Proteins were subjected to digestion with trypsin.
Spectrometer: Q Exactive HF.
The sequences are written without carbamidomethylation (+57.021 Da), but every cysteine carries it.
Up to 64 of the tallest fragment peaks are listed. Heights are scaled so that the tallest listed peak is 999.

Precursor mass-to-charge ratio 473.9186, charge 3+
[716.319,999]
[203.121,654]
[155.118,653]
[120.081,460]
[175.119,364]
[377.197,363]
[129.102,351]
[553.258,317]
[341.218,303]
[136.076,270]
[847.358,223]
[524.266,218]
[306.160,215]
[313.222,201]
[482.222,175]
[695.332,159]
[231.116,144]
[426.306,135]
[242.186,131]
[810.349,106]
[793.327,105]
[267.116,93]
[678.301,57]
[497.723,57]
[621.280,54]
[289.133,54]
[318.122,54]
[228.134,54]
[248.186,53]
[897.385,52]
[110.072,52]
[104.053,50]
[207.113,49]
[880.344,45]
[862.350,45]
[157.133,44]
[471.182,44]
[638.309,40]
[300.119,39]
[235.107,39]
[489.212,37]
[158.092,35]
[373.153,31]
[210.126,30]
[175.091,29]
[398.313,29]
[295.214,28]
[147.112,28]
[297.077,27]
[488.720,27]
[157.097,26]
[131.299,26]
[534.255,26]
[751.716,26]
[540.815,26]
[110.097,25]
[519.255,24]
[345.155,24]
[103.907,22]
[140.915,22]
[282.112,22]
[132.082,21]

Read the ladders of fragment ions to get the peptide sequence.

Charge 3+ and m/z 473.9186 put the neutral mass of the precursor at 1418.734 Da.

y series from the C-terminal end, starting value H2O + H+ (19.018):
y1 175.119: +156.101 = R
y2 306.160: +131.041 = M
y3 377.197: +71.037 = A
y4 524.266: +147.069 = F
y5 638.309: +114.043 = N
y6 695.332: +57.023 = G
y7 810.349: +115.017 = D
y8 897.385: +87.036 = S
Mass difference, last y ion to MH+: 522.36 = a stretch that the mass alone does not identify

Take a proton (1.007) as the start and read the b series from the N-terminus:
b2 242.186: +241.179 = a mass that would fit K + L/I
b3 313.222: +71.036 = A
b4 426.306: +113.084 = L/I

Across the two ladders, b 426.306 to the complement of y 897.385: 97.06 = P

That gives [241.179 Da]ALPSDGNFAMR; these steps do not settle the rest. L is written for L/I.

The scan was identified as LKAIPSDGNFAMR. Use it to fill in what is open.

The gap of 241.179 is LK, calculated 241.179.
Whole peptide: calculated 1418.734 Da, measured 1418.734.

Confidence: confident, 99%
Peaks accounted for: 175.119 y1 +R; 306.160 y2 +M; 377.197 y3 +A; 524.266 y4 +F; 638.309 y5 +N; 695.332 y6 +G; 810.349 y7 +D; 897.385 y8 +S; 497.723 y9²⁺ +P; 242.186 b2 +LK; 313.222 b3 +A; 426.306 b4 +I; 158.092 y1-NH3; 289.133 y2-NH3; 621.280 y5-NH3; 678.301 y6-NH3; 793.327 y7-NH3; 488.720 y9-H2O²⁺; 489.212 y9-NH3²⁺; 295.214 b3-H2O; 398.313 a4; 300.119 internal PSD; 471.182 internal PSDGN; 104.053 M immonium; 120.081 F immonium